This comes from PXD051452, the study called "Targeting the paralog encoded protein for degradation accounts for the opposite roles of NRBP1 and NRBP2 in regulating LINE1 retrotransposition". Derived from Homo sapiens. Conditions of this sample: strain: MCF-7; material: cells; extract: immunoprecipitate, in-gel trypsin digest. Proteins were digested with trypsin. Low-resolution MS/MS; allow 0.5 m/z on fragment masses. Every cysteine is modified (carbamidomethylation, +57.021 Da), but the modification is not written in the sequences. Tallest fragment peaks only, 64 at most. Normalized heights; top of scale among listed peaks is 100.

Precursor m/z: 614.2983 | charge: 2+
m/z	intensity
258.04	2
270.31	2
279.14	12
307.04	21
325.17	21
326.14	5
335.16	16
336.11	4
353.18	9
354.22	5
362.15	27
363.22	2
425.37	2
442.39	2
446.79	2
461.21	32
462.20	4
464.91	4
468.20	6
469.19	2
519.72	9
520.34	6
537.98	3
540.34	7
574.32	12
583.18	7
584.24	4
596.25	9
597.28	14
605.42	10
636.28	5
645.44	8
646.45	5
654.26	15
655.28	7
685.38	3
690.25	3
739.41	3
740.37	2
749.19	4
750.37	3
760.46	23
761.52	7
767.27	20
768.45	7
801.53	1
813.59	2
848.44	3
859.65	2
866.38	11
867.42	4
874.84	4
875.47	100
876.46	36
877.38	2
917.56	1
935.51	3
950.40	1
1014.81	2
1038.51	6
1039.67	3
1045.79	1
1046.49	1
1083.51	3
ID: [Acetyl]-FYDDAIVSQK
P(correct): 80%
Precursor neutral mass: 1226.582 Da
Marked peaks: 325.17 -> a2, 335.16 -> b2-H2O, 353.18 -> b2, 362.15 -> y3, 363.22 -> y3 isotope, 461.21 -> y4, 462.20 -> y4 isotope, 468.20 -> b3, 469.19 -> b3 isotope, 519.72 -> y9 2+, 574.32 -> y5, 583.18 -> b4, 605.42 -> precursor-H2O 2+, 636.28 -> b5-H2O, 645.44 -> y6, 654.26 -> b5, 655.28 -> b5 isotope, 739.41 -> a6, 760.46 -> y7, 761.52 -> y7 isotope, 767.27 -> b6, 768.45 -> b6 isotope, 848.44 -> b7-H2O, 866.38 -> b7, 867.42 -> b7 isotope, 875.47 -> y8, 876.46 -> y8 isotope, 935.51 -> b8-H2O, 1038.51 -> y9, 1039.67 -> y9 isotope